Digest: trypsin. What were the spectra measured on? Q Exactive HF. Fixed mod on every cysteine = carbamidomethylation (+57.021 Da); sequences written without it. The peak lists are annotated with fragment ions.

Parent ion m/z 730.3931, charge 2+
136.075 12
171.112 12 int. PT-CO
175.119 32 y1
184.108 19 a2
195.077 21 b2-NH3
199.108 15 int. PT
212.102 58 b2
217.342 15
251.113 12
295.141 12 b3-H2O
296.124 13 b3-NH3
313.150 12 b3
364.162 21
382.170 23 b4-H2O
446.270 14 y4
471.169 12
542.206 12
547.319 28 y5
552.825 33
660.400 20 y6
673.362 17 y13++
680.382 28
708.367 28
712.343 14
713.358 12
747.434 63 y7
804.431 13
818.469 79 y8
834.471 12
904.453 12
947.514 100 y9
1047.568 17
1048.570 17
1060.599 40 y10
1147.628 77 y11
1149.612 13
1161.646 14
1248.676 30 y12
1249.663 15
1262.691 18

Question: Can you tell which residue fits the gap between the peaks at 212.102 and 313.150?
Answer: Measured gap 101.048 versus residue mass 101.048: a match to threonine (T).

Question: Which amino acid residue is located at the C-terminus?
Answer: The residue is arginine (R).

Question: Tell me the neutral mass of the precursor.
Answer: 1458.772 Da, obtained as 2 × (m/z − 1.00728).

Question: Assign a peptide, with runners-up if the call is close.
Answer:
  NPTSLEASLTSALR 0.99

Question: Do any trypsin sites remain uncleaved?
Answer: No.